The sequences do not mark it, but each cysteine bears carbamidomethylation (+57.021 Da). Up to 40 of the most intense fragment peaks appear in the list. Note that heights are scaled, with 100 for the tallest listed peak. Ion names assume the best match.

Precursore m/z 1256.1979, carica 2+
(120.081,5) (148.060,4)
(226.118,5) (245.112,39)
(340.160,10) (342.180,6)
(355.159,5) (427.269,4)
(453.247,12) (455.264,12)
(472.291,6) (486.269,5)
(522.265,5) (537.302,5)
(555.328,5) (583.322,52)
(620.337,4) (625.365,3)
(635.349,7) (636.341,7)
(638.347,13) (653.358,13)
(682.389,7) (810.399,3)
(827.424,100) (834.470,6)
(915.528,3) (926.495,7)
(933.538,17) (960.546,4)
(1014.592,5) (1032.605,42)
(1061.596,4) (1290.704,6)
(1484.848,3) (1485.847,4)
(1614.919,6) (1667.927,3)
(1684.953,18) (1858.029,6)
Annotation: imm(F) (120.081), y1 (148.060), int. PQ (226.118), y2 (245.112), int. PQN (340.160), int. PPF (342.180), y3-H2O (355.159), int. PPFL (455.264), int. PFLQ (486.269), b5-H2O (522.265), int. PPLTQ (537.302), int. PPFLQ (583.322), a6 (625.365), b6-H2O (635.349), int. PPLTQT (638.347), b6 (653.358), y7-NH3 (810.399), y7 (827.424), y8 (926.495), b9 (960.546), b10 (1061.596), b12 (1290.704), b16-NH3 (1667.927), b16 (1684.953)
Match: SLPQNIPPLTQTPVVVPPFLQPE 90%
Modifications: none
Calculated mass: 2510.3785 Da
Precursor mass error: +1.1 ppm
Bonds covered: 8 of 22
Protein's organism: Bos taurus
Residues whose order the peaks leave open: S1-I6, P7-L9, Q11-T12, P13-V15, P17-Q21

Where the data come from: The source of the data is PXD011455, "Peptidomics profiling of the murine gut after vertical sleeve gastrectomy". Organism of origin: Mus musculus. Sample conditions: extract: 80% acetonitrile supernatant, HLB solid phase extraction, reduced and alkylated peptides. The analysis was done without digesting the sample with a protease. The instrument in this experiment was Q Exactive.